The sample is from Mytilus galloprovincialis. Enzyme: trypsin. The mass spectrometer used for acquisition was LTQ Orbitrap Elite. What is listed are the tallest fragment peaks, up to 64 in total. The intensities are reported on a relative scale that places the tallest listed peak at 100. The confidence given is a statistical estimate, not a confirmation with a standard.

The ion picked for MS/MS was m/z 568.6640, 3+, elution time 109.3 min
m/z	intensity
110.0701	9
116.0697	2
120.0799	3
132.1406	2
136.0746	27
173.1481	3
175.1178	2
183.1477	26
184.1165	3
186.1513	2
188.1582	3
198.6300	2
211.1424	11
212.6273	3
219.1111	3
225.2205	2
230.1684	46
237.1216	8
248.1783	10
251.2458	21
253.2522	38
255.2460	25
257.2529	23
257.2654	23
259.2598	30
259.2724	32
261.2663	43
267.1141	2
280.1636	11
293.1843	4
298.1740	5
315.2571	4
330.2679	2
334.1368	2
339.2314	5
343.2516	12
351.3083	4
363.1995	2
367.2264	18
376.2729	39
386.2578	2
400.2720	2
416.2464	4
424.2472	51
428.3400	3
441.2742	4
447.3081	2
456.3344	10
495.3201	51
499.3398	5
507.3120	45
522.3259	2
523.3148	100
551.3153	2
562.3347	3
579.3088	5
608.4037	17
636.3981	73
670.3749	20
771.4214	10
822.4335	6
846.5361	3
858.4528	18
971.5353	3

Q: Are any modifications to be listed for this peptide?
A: Yes. Present: a TMT 6/10/11-plex tag on the N-terminus and a TMT 6/10/11-plex tag on K11.

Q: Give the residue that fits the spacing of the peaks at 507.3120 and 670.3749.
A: Difference 163.0629, in line with tyrosine (Y) (residue mass 163.0633).

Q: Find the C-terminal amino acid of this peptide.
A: It is lysine (K).

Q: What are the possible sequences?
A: (+229.16)-HGVIPLSTYMK(+229.16)
Probability: 0.99

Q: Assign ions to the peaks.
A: 110.07 imm H; 136.07 imm Y; 183.15 IP-CO internal; 184.12 b1²⁺; 211.14 IP internal; 212.63 b2²⁺; 230.17 intact tag; 280.16 PLS-H2O internal; 298.17 PLS internal; 339.23 a1; 367.23 b1; 376.27 y1; 424.25 b2; 495.32 a3; 507.31 y2; 523.31 b3; 608.40 a4; 636.40 b4; 670.37 y3; 771.42 y4; 846.54 b6; 858.45 y5; 971.54 y6

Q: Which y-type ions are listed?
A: y1, y2, y3, y4, y5 and y6.

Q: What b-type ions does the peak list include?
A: b1, b2, b3, b4 and b6.

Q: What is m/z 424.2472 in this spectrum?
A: m/z 424.2472: b2, the first 2 residues (HG), charge 1+.

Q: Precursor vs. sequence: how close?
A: Expected m/z 568.6688; deviation -8.5 ppm.